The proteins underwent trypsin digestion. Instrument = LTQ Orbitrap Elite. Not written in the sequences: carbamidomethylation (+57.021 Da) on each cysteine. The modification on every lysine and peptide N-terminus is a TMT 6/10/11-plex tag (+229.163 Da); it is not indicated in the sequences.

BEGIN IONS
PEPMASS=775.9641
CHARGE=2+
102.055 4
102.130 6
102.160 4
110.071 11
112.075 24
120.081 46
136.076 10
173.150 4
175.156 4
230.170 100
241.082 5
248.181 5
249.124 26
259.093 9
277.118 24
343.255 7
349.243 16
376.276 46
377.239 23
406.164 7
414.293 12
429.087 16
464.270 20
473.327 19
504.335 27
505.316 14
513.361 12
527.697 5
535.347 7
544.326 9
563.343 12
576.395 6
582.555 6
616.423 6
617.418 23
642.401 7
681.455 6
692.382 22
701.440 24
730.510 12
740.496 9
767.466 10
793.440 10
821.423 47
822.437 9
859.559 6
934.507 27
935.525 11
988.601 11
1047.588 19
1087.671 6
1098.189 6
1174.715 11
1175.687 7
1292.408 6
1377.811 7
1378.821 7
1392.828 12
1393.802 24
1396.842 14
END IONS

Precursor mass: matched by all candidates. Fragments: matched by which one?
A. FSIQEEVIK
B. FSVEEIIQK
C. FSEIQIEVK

Answer: B
b and y ion matches: 5 for A, 12 for B and 5 for C.

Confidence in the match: high, 99%
Fragment matches:
376.276  y1
504.335  y2
617.418  y3
730.510  y4
544.326  y7(2+)
377.239  b1
464.270  b2
563.343  b3
692.382  b4
821.423  b5
934.507  b6
1047.588  b7
349.243  a1
535.347  a3
241.082  EE-H2O internal
259.093  EE internal
102.055  E immonium
120.081  F immonium
230.170  intact tag